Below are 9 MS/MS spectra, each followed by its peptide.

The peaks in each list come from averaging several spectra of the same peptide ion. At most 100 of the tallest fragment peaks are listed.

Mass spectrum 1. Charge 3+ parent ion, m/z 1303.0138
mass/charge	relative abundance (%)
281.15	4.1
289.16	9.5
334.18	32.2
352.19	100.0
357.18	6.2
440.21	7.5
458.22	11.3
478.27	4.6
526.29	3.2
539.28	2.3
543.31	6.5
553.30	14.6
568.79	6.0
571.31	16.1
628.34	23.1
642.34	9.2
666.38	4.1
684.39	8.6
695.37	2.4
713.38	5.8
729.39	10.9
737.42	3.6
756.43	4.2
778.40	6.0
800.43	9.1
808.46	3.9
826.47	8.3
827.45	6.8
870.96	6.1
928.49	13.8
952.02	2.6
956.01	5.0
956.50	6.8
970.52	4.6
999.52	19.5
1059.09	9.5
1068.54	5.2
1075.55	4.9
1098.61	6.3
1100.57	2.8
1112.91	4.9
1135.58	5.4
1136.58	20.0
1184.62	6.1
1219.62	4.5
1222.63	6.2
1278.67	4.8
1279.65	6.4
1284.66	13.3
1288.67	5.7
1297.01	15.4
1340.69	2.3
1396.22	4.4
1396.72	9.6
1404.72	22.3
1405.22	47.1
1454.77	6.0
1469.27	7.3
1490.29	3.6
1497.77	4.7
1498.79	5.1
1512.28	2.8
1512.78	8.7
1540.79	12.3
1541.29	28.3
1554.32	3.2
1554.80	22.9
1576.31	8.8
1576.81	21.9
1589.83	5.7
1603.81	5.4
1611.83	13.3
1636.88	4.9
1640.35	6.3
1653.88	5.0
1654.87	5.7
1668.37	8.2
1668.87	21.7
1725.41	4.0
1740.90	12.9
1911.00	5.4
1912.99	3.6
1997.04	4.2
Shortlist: {"AGIDTIIAAGSKPGVIGDVMEGISVGTLFHAQ[+0.9840]ATPLENR": "99%"}
Bond coverage: 18 of 38
Protein: Glutamate 5-kinase (proB, P0A7B5)
Order taken from the database: A1-I3, P13-D18, V19-E21, G22-S24, G26-Q32, P35-E37, N38-R39
Assigned peaks:
mz,ion
289.16,y2
628.34,y5
729.39,y6
800.43,y7
778.40,y14(2+)
1654.87,y15
956.50,y18(2+)
1405.22,y27(2+)
1469.27,y28(2+)
1512.78,y29(2+)
1541.29,y30(2+)
1576.81,y31(2+)
1668.87,y33(2+)
1725.41,y34(2+)
1222.63,y36(3+)
357.18,b4
458.22,b5
571.31,b6
684.39,b7
826.47,b9
970.52,b11
1098.61,b12
1636.88,b18
1554.32,b32(2+)
1589.83,b33(2+)
1640.35,b34(2+)
1396.22,y27-H2O(2+)
1603.81,y32-NH3(2+)
440.21,b5-H2O
553.30,b6-H2O
666.38,b7-H2O
737.42,b8-H2O
808.46,b9-H2O
543.31,a6
1297.01,prec-H2O(3+)
539.28,internal-PGVIGD
1396.72,y27-H2O(2+) M+1

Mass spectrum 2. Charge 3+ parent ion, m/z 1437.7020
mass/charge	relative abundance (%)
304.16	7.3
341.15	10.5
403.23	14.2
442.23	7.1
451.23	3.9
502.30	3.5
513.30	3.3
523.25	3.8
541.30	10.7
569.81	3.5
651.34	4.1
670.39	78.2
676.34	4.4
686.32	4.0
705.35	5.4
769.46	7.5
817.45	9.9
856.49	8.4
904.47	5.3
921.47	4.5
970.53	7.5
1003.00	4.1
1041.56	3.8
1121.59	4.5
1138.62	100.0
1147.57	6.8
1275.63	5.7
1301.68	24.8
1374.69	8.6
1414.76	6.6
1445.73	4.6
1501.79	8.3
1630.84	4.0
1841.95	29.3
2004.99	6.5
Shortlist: {"AGIEAVYLSGWQVAADAN[+0.9840]LAASM[+15.9949]YPDQSLYPANSVPAVVER": "99%"}
Bond coverage: 22 of 40
Protein: Isocitrate lyase (aceA, P0A9G6)
Order taken from the database: A1-A5, Y7-L8, G10-W11, A15-M23, P25-Q27, P36-A37, E40-R41
Assigned peaks:
mz,ion
304.16,y2
403.23,y3
502.30,y4
670.39,y6
769.46,y7
856.49,y8
970.53,y9
1041.56,y10
1138.62,y11
569.81,y11(2+)
1301.68,y12
651.34,y12(2+)
1414.76,y13
1501.79,y14
1841.95,y17
921.47,y17(2+)
2004.99,y18
1003.00,y18(2+)
442.23,b5
541.30,b6
817.45,b8
904.47,b9
1147.57,b11
1275.63,b12
1374.69,b13
1445.73,b14
1121.59,y11-NH3
513.30,a6
341.15,internal-PDQ

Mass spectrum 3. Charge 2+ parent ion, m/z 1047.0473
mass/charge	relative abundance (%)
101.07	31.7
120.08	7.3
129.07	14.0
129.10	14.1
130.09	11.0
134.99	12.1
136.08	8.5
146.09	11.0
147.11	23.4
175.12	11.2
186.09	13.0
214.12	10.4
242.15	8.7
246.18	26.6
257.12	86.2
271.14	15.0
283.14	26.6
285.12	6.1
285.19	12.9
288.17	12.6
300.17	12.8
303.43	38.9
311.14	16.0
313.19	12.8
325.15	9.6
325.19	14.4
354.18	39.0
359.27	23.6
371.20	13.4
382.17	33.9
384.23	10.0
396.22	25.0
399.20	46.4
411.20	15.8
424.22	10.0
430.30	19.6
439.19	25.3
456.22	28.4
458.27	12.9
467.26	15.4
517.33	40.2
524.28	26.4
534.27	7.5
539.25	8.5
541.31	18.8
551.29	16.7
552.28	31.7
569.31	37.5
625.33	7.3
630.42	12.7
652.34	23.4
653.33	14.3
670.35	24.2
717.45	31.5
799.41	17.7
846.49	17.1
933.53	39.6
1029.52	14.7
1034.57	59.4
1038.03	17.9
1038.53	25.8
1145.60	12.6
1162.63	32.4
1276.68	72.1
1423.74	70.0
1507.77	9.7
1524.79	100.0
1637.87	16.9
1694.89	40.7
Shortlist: {"AGQAAGLTFNQTSESLSALVK": "99%"}
Bond coverage: 18 of 20
Order taken from the database: A1-G2
Assigned peaks:
mz,ion
147.11,y1
246.18,y2
359.27,y3
430.30,y4
517.33,y5
630.42,y6
717.45,y7
846.49,y8
933.53,y9
1034.57,y10
1162.63,y11
1276.68,y12
1423.74,y13
1524.79,y14
1637.87,y15
1694.89,y16
129.07,b2
257.12,b3
399.20,b5
456.22,b6
569.31,b7
670.35,b8
129.10,y1-H2O
130.09,y1-NH3
1145.60,y11-NH3
1507.77,y14-NH3
311.14,b4-NH3
382.17,b5-NH3
439.19,b6-NH3
551.29,b7-H2O
552.28,b7-NH3
652.34,b8-H2O
653.33,b8-NH3
799.41,b9-H2O
101.07,a2
371.20,a5
541.31,a7
1038.53,prec-NH3(2+)
186.09,internal-GQ
242.15,internal-AGL
271.14,internal-QAA
313.19,internal-AAGL
120.08,imm(F)

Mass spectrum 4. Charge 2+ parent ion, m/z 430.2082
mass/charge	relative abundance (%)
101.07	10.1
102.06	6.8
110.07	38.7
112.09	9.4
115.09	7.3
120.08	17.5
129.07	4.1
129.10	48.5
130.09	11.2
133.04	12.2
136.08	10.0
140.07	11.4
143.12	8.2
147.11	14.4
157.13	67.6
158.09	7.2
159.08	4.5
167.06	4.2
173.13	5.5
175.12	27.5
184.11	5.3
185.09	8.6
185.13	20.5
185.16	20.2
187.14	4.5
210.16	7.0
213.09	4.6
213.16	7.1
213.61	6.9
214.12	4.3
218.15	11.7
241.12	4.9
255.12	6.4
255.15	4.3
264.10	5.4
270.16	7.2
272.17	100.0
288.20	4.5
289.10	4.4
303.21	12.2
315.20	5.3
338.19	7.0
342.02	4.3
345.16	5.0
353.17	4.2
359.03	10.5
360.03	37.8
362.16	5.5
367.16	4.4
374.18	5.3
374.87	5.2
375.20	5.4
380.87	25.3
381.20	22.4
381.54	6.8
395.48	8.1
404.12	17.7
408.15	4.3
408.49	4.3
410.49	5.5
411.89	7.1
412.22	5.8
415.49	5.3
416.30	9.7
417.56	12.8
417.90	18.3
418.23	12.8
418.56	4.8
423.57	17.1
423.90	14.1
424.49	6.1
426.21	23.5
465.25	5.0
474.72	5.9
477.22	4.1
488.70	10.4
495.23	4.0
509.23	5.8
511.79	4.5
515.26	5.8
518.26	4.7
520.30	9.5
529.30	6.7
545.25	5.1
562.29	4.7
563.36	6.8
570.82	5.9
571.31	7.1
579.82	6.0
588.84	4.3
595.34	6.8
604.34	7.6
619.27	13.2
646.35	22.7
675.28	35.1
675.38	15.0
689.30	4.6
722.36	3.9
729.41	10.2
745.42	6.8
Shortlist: {"AIC[+57.0215]QDPR": "99%"}
Bond coverage: 4 of 6
Protein: Blue light- and temperature-regulated antirepressor BluF (bluF, P75990)
Order taken from the database: A1-I2, Q4-D5
Assigned peaks:
mz,ion
175.12,y1
272.17,y2
515.26,y4
675.28,y5
185.13,b2
345.16,b3
158.09,y1-NH3
255.15,y2-NH3
157.13,a2
404.12,internal-C[+57.0215]QD
101.07,imm(Q)
112.09,imm(R-NH3)
133.04,imm(C(cam))

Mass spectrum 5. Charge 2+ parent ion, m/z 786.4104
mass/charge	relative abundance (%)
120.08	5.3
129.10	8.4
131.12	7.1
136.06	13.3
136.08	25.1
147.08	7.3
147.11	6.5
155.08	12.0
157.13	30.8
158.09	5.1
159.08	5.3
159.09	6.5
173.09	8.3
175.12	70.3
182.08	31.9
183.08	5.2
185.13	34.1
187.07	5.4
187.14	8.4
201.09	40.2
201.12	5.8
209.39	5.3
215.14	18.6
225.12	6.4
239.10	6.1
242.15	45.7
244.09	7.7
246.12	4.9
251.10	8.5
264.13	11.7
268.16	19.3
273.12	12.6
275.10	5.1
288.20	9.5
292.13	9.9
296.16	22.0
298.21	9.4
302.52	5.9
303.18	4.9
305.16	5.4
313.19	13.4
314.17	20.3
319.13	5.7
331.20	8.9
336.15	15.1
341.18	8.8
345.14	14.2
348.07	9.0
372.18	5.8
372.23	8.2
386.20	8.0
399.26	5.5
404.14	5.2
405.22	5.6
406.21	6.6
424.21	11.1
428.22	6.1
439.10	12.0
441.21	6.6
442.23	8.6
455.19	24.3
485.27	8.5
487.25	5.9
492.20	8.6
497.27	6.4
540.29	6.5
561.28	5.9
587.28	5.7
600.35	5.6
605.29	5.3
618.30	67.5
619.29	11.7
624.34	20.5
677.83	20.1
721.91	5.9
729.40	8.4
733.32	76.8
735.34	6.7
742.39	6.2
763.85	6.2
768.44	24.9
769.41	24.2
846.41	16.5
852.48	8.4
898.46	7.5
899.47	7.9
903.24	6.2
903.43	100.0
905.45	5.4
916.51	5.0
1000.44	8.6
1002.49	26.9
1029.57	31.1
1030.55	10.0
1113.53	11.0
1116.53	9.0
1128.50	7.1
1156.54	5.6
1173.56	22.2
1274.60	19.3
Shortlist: {"AILTGNVGIN[+0.9840]GGNSGAR": "99%"}
Bond coverage: 12 of 16
Protein: Dimethyl sulfoxide reductase DmsA (dmsA, P18775)
Order taken from the database: A1-I2, G12-S14, G15-A16
Assigned peaks:
mz,ion
175.12,y1
303.18,y3
561.28,y6
618.30,y7
733.32,y8
846.41,y9
903.43,y10
1002.49,y11
1116.53,y12
1173.56,y13
587.28,y13(2+)
1274.60,y14
185.13,b2
298.21,b3
399.26,b4
158.09,y1-NH3
1156.54,y13-NH3
742.39,y16-NH3(2+)
157.13,a2
273.12,internal-TGN
372.18,internal-TGNV
386.20,internal-LTGN
619.29,y7 M+1

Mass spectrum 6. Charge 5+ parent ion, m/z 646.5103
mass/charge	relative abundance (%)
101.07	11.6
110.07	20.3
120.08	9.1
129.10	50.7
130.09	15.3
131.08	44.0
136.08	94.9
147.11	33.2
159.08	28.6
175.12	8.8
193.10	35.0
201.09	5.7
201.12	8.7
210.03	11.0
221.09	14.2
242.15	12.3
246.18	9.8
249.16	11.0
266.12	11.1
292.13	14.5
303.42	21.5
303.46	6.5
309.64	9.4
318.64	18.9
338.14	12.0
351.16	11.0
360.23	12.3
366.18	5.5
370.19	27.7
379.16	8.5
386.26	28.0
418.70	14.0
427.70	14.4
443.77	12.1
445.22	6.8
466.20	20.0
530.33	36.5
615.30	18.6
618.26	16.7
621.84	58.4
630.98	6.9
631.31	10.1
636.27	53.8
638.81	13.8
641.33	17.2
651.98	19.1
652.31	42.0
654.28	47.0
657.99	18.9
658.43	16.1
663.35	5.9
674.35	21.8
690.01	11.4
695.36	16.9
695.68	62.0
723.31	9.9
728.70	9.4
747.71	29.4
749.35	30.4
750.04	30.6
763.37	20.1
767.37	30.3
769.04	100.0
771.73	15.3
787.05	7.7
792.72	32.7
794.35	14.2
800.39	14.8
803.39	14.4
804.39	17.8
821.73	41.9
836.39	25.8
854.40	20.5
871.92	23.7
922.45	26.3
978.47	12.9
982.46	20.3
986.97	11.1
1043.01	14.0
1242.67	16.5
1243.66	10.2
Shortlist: {"AEHQSTLSAGYLQSHTDM[+15.9949]PGNDDLKGVNVK": "90%"}
Bond coverage: 10 of 29
Order taken from the database: A1-E2, S5-T6, A9-G10, Y11-V27
Assigned peaks:
mz,ion
147.11,y1
246.18,y2
360.23,y3
201.09,b2
338.14,b3
466.20,b4
654.28,b6
767.37,b7
854.40,b8
427.70,b8(2+)
982.46,b10
129.10,y1-H2O
130.09,y1-NH3
636.27,b6-H2O
318.64,b6-H2O(2+)
749.35,b7-H2O
836.39,b8-H2O
418.70,b8-H2O(2+)
292.13,internal-AGY
379.16,internal-SAGY
101.07,imm(Q)
110.07,imm(H)
136.08,imm(Y)

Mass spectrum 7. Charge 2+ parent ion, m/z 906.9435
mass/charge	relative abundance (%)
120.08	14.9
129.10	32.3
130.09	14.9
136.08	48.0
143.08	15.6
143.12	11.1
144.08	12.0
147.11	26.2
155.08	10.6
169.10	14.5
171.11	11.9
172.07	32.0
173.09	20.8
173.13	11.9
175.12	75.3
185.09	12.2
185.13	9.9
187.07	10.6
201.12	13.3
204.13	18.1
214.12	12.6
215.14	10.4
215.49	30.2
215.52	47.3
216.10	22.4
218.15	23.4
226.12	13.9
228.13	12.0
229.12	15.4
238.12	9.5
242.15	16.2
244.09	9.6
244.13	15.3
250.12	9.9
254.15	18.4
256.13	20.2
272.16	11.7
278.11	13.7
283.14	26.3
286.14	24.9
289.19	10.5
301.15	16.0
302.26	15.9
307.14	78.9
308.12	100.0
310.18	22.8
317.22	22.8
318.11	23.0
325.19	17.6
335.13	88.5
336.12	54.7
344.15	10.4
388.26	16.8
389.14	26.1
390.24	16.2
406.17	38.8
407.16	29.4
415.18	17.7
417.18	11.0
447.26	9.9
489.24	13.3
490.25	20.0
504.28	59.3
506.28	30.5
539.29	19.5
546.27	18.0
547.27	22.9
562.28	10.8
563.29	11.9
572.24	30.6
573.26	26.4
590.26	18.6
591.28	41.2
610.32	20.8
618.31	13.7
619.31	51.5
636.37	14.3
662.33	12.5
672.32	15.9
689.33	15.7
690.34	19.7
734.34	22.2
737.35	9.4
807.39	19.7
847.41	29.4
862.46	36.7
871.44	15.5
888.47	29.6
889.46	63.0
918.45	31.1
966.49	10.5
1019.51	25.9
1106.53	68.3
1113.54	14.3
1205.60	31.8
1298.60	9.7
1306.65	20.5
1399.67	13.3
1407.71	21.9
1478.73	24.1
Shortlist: {"AAASLTNAM[+15.9949]QDIATQYK": "90%"}
Bond coverage: 12 of 16
Order taken from the database: N7-A8, Q10-I12, T14-Q15
Assigned peaks:
mz,ion
147.11,y1
310.18,y2
539.29,y4
610.32,y5
966.49,y8
1113.54,y9
1298.60,y11
1399.67,y12
871.44,y16(2+)
143.08,b2
214.12,b3
301.15,b4
847.41,b9
129.10,y1-H2O
130.09,y1-NH3
283.14,b4-H2O
136.08,imm(Y)

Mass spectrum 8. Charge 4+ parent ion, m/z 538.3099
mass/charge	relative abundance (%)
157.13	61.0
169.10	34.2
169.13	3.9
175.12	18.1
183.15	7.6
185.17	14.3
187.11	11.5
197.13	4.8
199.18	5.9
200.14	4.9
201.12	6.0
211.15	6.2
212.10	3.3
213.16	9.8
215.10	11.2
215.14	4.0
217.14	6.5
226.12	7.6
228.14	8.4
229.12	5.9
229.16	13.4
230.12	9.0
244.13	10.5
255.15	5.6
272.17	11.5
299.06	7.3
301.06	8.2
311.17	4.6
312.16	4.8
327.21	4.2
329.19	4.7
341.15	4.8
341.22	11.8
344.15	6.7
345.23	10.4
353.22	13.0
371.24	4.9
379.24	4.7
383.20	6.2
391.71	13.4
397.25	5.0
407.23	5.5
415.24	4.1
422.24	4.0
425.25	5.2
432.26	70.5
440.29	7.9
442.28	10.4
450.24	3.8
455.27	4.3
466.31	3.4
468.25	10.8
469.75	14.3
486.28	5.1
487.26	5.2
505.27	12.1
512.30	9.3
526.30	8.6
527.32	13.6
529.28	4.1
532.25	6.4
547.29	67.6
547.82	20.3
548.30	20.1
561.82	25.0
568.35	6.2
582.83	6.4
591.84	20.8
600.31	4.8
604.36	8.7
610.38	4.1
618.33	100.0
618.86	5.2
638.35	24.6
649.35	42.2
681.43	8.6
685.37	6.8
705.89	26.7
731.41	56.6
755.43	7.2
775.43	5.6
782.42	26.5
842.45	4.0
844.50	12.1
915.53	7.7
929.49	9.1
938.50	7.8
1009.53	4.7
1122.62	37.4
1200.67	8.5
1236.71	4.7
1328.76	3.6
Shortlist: {"ALPAIADAVKGDIAILADSGIR": "99%"}
Bond coverage: 13 of 21
Protein: L-lactate dehydrogenase (lldD, P33232)
Order taken from the database: A1-A4, A6-V9, G11-D12, G20-I21
Assigned peaks:
mz,ion
175.12,y1
345.23,y3
432.26,y4
547.29,y5
618.33,y6
731.41,y7
844.50,y8
915.53,y9
1200.67,y12
1328.76,y13
353.22,b4
466.31,b5
1122.62,b12
561.82,b12(2+)
415.24,y4-NH3
529.28,y5-H2O
600.31,y6-H2O
591.84,y12-H2O(2+)
157.13,a2
169.10,internal-PA
183.15,internal-LP-CO
201.12,internal-DI-CO
211.15,internal-LP
229.12,internal-DI
468.25,internal-PAIAD
548.30,y5 M+1

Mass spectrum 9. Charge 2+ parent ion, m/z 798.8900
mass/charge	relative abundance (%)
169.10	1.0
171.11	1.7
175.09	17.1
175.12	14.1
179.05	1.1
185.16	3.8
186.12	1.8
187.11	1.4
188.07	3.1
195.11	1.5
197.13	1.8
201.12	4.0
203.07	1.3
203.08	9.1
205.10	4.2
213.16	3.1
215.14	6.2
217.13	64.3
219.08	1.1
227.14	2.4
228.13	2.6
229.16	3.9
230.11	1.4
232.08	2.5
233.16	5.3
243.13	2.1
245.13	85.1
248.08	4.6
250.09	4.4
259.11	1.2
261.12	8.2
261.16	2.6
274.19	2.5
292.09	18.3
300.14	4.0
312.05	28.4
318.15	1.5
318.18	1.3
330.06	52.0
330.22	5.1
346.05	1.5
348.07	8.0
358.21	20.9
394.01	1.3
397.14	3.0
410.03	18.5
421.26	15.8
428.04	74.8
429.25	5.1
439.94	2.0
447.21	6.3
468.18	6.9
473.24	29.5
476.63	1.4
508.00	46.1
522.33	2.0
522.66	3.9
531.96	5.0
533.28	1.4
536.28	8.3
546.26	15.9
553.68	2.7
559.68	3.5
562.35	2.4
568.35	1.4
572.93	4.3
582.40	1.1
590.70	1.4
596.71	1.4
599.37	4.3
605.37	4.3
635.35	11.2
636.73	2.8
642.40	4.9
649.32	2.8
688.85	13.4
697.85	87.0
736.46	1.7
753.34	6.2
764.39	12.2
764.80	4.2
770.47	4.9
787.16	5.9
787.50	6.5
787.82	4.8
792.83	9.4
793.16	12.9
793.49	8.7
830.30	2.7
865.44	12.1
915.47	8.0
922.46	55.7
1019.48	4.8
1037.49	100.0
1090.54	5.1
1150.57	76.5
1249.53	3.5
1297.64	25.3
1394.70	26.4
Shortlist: {"AMPFIDGTEVDFVR": "99%"}
Bond coverage: 11 of 13
Protein: Iron-sulfur cluster assembly protein SufA (sufA, P77667)
Order taken from the database: A1-M2, T8-E9
Assigned peaks:
mz,ion
175.12,y1
274.19,y2
421.26,y3
536.28,y4
635.35,y5
865.44,y7
922.46,y8
1037.49,y9
1150.57,y10
1297.64,y11
649.32,y11(2+)
1394.70,y12
697.85,y12(2+)
203.08,b2
300.14,b3
447.21,b4
1019.48,y9-H2O
688.85,y12-H2O(2+)
175.09,a2
217.13,internal-PF-CO
233.16,internal-FI-CO
245.13,internal-PF
261.16,internal-FI
358.21,internal-PFI
473.24,internal-PFID

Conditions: Sampled organism(s): Escherichia coli. Fragmentation | HCD.